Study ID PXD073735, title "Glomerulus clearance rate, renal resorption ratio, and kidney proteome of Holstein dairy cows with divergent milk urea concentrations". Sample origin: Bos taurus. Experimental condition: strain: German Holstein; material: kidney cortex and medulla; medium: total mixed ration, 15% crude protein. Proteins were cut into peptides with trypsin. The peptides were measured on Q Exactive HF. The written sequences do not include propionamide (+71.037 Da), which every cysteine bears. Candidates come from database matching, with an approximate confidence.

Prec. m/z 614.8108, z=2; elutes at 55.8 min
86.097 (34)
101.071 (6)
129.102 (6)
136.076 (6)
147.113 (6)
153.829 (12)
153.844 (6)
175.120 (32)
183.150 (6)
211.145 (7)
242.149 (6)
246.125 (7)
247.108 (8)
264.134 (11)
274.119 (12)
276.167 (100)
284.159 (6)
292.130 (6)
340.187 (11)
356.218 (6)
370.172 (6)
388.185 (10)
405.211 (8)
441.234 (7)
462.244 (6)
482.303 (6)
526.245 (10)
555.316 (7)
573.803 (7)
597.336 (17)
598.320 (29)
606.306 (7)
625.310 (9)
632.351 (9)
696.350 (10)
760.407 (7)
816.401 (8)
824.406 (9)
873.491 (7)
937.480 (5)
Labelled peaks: 175.12 = y1 +R, 526.25 = y4 +GM(ox)F, 625.31 = y5 +V, 696.35 = y6 +A, 824.41 = y7 +Q, 937.48 = y8 +L, 292.13 = b2 +QY, 405.21 = b3 +L, 760.41 = b7, 462.24 = y4-CH4SO, 632.35 = y6-CH4SO, 873.49 = y8-CH4SO, 274.12 = b2-H2O, 388.19 = b3-NH3, 101.07 = a1, 264.13 = a2, 606.31 = p-NH3²⁺, 86.10 = L/I immonium, 136.08 = Y immonium
Call: QYLQAVGM(ox)FR, confident, 99%
PTMs: oxidation on M8
Error: +0.0 ppm
Share of listed intensity explained: 42%
Protein: Cytoplasmic aconitate hydratase (ACO1, Q0VCU1)
Residues: 335-344
Species: Bos taurus
Observed mass: 1227.607 Da